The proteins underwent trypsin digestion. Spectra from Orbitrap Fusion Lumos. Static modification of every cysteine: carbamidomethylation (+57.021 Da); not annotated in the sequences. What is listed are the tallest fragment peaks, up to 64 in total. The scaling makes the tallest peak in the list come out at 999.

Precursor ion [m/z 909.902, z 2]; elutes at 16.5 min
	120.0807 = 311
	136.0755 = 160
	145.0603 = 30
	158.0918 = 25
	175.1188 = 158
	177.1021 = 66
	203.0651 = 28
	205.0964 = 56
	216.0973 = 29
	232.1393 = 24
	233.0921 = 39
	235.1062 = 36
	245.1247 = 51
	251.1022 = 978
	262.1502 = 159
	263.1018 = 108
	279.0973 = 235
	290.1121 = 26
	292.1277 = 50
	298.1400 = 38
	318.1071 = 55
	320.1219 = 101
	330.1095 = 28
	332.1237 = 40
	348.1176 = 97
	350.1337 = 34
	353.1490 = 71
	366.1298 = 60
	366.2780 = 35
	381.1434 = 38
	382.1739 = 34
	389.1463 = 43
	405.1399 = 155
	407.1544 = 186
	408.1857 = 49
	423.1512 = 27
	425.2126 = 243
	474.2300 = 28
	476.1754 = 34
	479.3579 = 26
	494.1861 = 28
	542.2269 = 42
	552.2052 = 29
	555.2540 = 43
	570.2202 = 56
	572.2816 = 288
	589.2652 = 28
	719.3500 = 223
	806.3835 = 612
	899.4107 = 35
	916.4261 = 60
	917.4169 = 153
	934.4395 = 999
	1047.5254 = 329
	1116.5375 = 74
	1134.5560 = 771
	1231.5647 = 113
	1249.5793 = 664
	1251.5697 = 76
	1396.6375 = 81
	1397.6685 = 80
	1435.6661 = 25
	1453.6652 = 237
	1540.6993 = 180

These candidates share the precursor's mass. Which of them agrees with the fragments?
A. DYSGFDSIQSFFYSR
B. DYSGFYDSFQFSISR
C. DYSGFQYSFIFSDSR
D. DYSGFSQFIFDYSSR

A fits best.

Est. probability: 99%
Fragment annotation: 934.4395 -> y7, 251.1022 -> a2, 1134.5560 -> y9, 1249.5793 -> y10, 806.3835 -> y6, 1047.5254 -> y8, 120.0807 -> F immonium, 572.2816 -> y4, 425.2126 -> y3, 1453.6652 -> y12, 279.0973 -> b2, 719.3500 -> y5, 407.1544 -> internal-SGFD, 1540.6993 -> y13, 136.0755 -> Y immonium, 262.1502 -> y2, 175.1188 -> y1, 405.1399 -> b4-H2O, 917.4169 -> y7-NH3, 1231.5647 -> y10-H2O, 263.1018 -> internal-FD, 320.1219 -> internal-GFD, 348.1176 -> b3-H2O, 1396.6375 -> y11, 1116.5375 -> y9-H2O, 177.1021 -> internal-GF-CO, 366.1298 -> b3, 916.4261 -> y7-H2O, 205.0964 -> internal-GF, 570.2202 -> b5, 245.1247 -> y2-NH3, 292.1277 -> internal-SGF, 408.1857 -> y3-NH3, 555.2540 -> y4-NH3, 542.2269 -> a5, 332.1237 -> internal-FDS-H2O, 235.1062 -> internal-SF, 350.1337 -> internal-FDS, 382.1739 -> internal-SFF, 145.0603 -> internal-SG, 552.2052 -> b5-H2O, 216.0973 -> internal-QS, 203.0651 -> internal-DS, 423.1512 -> b4, 1435.6661 -> y12-H2O, 158.0918 -> y1-NH3